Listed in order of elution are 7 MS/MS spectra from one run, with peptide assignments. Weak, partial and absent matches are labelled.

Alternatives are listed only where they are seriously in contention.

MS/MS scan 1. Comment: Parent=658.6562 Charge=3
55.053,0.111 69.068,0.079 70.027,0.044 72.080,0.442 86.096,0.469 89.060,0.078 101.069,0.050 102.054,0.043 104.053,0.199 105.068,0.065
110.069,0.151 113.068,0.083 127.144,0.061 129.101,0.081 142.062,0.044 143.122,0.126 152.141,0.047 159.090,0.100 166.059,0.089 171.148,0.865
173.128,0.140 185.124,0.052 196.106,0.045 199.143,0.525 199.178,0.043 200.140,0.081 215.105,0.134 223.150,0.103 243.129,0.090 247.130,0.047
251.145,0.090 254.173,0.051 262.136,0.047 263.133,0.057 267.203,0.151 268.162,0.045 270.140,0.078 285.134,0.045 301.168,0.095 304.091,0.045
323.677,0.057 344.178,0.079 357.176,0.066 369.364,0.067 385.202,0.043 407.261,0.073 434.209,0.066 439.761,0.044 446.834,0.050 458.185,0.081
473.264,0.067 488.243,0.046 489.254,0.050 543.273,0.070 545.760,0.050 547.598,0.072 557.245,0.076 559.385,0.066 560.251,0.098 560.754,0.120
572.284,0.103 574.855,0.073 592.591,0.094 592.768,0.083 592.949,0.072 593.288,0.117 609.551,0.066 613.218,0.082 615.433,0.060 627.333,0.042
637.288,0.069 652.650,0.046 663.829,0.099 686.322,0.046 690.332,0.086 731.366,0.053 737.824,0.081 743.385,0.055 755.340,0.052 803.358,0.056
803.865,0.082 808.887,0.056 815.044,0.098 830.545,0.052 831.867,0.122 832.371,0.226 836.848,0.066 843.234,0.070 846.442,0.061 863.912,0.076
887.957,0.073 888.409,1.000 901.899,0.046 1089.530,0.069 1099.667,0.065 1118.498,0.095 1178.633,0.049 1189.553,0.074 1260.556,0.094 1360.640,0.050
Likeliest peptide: VVIGMDVAASEFYDSKDK
Estimated confidence: 90%
Theoretical neutral mass: 1972.9452 Da
Precursor mass error: +0.8 ppm
Matched intensity: 42%
Bonds covered: 6 of 17
Residues whose order the peaks leave open: M5-V7, S10-K16, D17-K18
Explained peaks: {"888.409": "y16²⁺", "171.148": "a2", "199.143": "b2", "86.096": "immonium L/I", "72.080": "immonium V", "832.371": "y15²⁺ 13C", "104.053": "immonium M", "831.867": "y15²⁺", "1118.498": "y9", "1260.556": "y11", "803.865": "y14²⁺ 13C", "129.101": "y1-H2O", "357.176": "int(DVAA)", "803.358": "y14²⁺", "262.136": "y2", "652.650": "precursor-H2O³⁺", "102.054": "immonium E"}

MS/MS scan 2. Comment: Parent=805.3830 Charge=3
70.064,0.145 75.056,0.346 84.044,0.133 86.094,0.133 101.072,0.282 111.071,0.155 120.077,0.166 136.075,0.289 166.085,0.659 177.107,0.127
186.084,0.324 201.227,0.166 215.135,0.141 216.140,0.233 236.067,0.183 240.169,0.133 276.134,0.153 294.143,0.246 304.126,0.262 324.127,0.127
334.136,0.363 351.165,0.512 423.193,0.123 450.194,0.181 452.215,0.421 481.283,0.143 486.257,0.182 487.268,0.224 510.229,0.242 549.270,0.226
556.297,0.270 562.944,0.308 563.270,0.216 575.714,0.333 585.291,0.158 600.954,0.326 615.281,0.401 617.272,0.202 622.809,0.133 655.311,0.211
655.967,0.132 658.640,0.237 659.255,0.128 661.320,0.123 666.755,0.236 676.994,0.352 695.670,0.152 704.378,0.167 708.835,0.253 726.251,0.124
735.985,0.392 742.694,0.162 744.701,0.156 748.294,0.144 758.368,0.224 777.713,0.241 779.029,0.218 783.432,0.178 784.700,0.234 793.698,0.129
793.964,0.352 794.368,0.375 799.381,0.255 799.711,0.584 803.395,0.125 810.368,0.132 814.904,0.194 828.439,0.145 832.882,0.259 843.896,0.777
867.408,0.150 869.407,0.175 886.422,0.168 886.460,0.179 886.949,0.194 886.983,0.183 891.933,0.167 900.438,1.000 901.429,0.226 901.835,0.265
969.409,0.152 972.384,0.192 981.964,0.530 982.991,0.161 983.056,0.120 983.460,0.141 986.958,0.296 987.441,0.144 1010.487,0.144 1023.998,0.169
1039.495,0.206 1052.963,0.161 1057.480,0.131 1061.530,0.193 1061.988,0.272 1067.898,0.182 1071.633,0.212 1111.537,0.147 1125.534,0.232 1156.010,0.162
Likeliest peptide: DHASVQINVGHLDENGIYTGQF
Estimated confidence: 90%
Theoretical neutral mass: 2413.1299 Da
Precursor mass error: -1.1 ppm
Matched intensity: 33%
Bonds covered: 9 of 21
Residues whose order the peaks leave open: D1-A3, S4-V5, Q6-E14, N15-G16
Explained peaks: {"900.438": "b17²⁺", "843.896": "b16²⁺", "166.085": "y1", "799.711": "precursor-NH3³⁺", "981.964": "b18²⁺", "351.165": "y3", "452.215": "y4", "615.281": "y5", "334.136": "y3-NH3", "136.075": "immonium Y", "101.072": "immonium Q", "799.381": "precursor-H2O³⁺", "294.143": "y2", "510.229": "b5", "758.368": "b14²⁺", "450.194": "int(YTGQ)", "891.933": "b17-NH3²⁺", "276.134": "y2-H2O", "86.094": "immonium L/I", "84.044": "immonium E-H2O", "324.127": "b3"}

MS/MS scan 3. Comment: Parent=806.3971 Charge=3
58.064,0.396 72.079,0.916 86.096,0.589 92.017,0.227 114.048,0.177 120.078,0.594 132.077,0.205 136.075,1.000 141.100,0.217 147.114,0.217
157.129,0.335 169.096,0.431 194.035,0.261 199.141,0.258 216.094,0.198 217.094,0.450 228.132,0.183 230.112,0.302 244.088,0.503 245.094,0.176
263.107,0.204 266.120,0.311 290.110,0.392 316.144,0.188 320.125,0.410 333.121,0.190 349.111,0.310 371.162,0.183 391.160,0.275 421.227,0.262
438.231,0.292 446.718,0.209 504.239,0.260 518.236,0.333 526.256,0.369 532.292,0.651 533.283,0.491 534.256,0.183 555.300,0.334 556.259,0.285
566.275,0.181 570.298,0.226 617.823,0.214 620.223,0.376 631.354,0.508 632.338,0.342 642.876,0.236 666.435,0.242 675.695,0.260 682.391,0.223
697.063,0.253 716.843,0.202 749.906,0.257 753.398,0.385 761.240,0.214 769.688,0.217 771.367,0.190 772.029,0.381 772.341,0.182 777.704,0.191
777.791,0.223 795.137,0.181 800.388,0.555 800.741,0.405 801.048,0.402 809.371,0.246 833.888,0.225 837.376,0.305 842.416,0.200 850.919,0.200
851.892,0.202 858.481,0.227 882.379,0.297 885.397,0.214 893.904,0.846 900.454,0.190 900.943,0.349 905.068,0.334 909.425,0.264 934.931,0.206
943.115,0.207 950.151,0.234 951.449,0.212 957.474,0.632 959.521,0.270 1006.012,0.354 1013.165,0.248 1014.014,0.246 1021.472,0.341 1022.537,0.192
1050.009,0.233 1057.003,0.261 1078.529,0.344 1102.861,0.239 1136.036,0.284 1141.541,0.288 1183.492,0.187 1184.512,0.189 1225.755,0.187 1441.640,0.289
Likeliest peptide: FDGALNVDVTEFQTNLVPYPR with a sodium ion in place of a proton (+21.982 Da); the site is not settled
Estimated confidence: 90%
Explained peaks: {"136.075": "immonium Y", "72.079": "immonium V", "532.292": "y4", "957.474": "y16²⁺", "120.078": "immonium F", "86.096": "immonium L/I", "800.388": "precursor-H2O³⁺", "631.354": "y5", "320.125": "b3", "1441.640": "b13-NH3", "391.160": "b4", "959.521": "y8", "421.227": "y7-NH3²⁺", "504.239": "b5", "1014.014": "y17²⁺", "858.481": "y7", "617.823": "y10²⁺", "263.107": "b2", "850.919": "y14²⁺", "842.416": "y14-NH3²⁺", "900.454": "y15²⁺", "245.094": "b2-H2O"}

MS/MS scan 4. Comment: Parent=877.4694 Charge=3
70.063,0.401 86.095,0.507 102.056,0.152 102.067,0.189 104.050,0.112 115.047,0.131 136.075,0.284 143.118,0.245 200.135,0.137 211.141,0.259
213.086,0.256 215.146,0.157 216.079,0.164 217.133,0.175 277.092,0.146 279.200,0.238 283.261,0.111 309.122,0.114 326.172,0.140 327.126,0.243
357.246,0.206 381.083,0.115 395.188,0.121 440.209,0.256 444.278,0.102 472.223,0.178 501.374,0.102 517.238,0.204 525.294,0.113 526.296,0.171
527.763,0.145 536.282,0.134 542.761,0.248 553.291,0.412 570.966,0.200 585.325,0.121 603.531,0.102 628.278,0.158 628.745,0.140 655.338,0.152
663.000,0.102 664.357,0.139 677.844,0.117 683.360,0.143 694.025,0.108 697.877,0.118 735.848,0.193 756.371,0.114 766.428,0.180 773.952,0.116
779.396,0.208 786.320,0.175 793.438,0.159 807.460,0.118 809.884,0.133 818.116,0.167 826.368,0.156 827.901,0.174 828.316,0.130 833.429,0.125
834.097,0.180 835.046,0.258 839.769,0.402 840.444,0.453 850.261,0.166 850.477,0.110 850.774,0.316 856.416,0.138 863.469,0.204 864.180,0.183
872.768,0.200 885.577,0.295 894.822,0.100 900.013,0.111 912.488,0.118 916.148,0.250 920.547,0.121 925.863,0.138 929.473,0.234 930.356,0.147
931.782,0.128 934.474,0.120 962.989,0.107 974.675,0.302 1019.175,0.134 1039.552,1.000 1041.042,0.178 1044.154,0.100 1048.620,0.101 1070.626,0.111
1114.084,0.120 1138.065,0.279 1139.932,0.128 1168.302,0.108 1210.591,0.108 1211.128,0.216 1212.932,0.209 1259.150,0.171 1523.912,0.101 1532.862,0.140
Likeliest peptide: IPDNLPLDAGAPLLC[+57.0215]AGITVYSPLK, carrying a sodium ion in place of a proton (+21.982 Da) at an undetermined site
Estimated confidence: 90%
Explained peaks: {"1039.552": "y20²⁺", "86.095": "immonium L/I", "553.291": "b5", "839.769": "y24³⁺", "70.063": "immonium P", "136.075": "immonium Y", "211.141": "b2", "440.209": "b4", "327.126": "int(PDN)", "357.246": "y3", "766.428": "y14²⁺", "1259.150": "y24²⁺", "793.438": "y15-NH3²⁺", "326.172": "b3", "536.282": "b5-NH3", "920.547": "y8", "934.474": "y18²⁺", "807.460": "y7", "444.278": "y4", "1048.620": "y10"}

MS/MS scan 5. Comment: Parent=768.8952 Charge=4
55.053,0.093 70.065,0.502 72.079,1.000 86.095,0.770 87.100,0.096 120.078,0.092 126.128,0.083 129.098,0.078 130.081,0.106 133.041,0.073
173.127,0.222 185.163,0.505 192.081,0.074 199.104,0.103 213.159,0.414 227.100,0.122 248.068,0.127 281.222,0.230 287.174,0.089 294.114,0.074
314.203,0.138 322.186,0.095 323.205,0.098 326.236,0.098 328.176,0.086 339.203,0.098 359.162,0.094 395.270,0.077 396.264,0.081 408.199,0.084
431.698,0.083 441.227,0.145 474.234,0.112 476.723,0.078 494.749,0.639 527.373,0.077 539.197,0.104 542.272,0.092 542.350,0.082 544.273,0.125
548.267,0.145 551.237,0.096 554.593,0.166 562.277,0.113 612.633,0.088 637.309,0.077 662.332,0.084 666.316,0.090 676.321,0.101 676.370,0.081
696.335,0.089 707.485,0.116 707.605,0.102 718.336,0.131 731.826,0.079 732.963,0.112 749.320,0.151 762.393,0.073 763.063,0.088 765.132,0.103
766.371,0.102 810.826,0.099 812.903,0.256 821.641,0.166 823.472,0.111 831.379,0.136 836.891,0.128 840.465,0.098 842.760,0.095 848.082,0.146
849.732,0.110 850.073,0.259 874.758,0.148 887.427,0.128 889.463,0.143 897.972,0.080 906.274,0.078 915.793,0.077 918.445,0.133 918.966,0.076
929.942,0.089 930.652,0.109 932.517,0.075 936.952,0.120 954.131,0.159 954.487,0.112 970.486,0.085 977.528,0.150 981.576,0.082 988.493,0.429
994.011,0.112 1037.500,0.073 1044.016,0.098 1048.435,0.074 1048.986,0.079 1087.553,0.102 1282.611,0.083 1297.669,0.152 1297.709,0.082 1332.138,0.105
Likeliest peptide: VLLSIC[+57.0215]SLLTDPNPDDPLVPEIAHMYK, carrying a sodium ion in place of a proton (+21.982 Da) at an undetermined site
Estimated confidence: 40%
Explained peaks: {"72.079": "immonium V", "86.095": "immonium L/I", "494.749": "y8²⁺", "185.163": "a2", "70.065": "immonium P", "988.493": "y8", "213.159": "b2", "850.073": "y22³⁺ 13C", "812.903": "y14²⁺", "954.131": "y25³⁺", "918.445": "y16²⁺", "887.427": "y23³⁺", "248.068": "int(C[+57.0215]S)", "544.273": "y9²⁺", "227.100": "int(PE)", "474.234": "int(LSIC[+57.0215])", "849.732": "y22³⁺", "1087.553": "y9", "322.186": "int(IAH)", "542.272": "y14³⁺", "612.633": "y16³⁺", "970.486": "y8-H2O", "981.576": "b9-H2O", "1297.709": "y11", "395.270": "b4-H2O", "762.393": "y6", "133.041": "immonium C(cam)"}

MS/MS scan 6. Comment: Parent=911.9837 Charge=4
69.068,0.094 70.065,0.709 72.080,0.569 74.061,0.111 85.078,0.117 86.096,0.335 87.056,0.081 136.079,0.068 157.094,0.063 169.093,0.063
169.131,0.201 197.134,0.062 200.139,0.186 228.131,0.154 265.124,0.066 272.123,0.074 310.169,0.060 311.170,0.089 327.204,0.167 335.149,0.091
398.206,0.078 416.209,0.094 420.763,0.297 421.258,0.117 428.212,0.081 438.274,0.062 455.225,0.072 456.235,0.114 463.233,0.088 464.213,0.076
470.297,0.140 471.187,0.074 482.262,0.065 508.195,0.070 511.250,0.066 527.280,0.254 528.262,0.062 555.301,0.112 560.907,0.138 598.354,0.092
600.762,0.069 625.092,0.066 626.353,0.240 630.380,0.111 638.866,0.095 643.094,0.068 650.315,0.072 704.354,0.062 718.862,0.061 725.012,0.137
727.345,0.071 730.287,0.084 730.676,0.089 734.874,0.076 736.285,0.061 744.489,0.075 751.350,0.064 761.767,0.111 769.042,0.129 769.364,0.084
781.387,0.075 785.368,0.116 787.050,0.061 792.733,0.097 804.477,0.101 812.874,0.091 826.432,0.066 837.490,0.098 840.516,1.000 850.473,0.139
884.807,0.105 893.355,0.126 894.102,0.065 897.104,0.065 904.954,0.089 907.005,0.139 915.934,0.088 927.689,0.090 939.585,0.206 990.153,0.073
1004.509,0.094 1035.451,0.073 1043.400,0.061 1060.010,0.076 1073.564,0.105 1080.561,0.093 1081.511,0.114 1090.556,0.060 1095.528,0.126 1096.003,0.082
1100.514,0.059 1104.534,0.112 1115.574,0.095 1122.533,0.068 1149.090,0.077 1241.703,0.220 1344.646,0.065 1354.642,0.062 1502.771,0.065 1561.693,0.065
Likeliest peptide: no peptide assigned

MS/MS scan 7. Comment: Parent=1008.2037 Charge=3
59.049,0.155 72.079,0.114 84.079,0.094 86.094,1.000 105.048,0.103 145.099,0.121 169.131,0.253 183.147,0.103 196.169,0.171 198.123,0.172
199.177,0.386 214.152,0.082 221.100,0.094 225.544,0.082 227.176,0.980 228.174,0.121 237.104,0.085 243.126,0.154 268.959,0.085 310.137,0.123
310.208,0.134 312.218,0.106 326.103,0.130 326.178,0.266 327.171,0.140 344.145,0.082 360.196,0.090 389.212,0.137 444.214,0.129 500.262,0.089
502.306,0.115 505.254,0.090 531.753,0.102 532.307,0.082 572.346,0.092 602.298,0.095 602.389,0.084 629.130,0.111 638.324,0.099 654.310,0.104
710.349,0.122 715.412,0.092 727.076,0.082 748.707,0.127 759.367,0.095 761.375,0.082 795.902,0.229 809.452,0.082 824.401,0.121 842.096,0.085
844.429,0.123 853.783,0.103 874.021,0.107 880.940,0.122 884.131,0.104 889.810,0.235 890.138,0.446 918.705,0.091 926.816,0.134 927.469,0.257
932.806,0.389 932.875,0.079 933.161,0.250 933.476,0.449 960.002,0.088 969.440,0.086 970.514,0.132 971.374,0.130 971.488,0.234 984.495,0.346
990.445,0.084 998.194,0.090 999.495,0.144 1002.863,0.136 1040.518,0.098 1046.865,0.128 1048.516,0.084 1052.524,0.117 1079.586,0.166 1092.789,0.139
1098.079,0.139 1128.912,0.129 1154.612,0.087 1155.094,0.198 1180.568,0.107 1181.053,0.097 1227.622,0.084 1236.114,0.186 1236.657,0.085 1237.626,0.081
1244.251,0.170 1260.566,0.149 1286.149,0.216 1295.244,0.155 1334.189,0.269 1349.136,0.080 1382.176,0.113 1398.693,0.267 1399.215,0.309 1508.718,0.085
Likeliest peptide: unassigned

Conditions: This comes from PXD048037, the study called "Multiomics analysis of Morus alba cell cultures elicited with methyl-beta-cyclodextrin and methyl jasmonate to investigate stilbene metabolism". Material from Morus alba was analysed. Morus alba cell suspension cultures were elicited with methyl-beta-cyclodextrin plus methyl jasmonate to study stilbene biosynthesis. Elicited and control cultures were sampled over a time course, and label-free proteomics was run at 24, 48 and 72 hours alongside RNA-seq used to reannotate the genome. Recorded for this sample: material: suspension culture cells; extract: total protein, phenol extraction, tryptic digest; treatment: control (unelicited); time: 72 h. Digested with trypsin. Note that the data were acquired on 6550 iFunnel Q-TOF LC/MS with CID fragmentation.